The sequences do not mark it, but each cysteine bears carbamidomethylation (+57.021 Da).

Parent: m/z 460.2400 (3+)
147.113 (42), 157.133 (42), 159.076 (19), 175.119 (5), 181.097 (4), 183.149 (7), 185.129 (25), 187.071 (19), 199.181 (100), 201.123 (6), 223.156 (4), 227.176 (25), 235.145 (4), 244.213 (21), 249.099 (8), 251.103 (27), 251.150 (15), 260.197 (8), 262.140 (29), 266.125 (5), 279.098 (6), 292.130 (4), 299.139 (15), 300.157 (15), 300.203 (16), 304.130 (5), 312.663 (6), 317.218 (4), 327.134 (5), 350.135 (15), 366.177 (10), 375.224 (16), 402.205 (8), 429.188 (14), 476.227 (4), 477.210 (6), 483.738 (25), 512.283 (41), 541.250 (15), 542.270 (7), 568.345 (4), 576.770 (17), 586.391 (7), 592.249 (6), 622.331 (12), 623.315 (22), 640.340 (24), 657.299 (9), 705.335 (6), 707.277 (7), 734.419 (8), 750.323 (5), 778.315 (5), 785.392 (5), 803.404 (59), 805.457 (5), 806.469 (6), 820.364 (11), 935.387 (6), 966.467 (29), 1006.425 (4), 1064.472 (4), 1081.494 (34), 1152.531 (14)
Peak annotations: 147.11 y1, 262.14 y2, 375.22 y3, 512.28 y4, 640.34 y5, 803.40 y6, 402.21 y6++, 966.47 y7, 483.74 y7++, 1081.49 y8, 541.25 y8++, 1152.53 y9, 576.77 y9++, 227.18 b2, 622.33 y5-H2O, 623.32 y5-NH3, 785.39 y6-H2O, 1064.47 y8-NH3, 199.18 a2, 157.13 internal LA-CO, 159.08 internal AD-CO, 185.13 internal LA, 187.07 internal AD, 223.16 internal HL-CO, 251.10 internal DY-CO, 251.15 internal HL, 266.13 internal QH, 279.10 internal DY, 292.13 internal YQ, 299.14 internal YY-CO, 300.16 internal LAD, 327.13 internal YY, 350.14 internal ADY, 366.18 internal HLD, 429.19 internal YQH, 542.27 internal YQHL, 592.25 internal YYQH
Suggested sequence: ILADYYQHLDK (prob. 99%)
Calculated mass: 1377.6929 Da; Bonds covered: 9 of 10; Order taken from the database: none

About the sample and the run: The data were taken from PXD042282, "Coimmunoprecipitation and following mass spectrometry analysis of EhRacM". Species of origin: Entamoeba histolytica HM-1:IMSS. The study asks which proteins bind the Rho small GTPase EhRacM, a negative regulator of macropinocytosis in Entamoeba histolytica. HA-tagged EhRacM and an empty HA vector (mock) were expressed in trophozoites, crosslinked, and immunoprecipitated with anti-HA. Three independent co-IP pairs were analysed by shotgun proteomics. Sample details: strain: HM-1:IMSS; material: trophozoites; genotype: empty vector (pEhEx-HA mock); treatment: DSP crosslinking; medium: BIS medium; extract: anti-HA co-immunoprecipitation eluate. Digestion protease: trypsin. Measured on Orbitrap Fusion Lumos.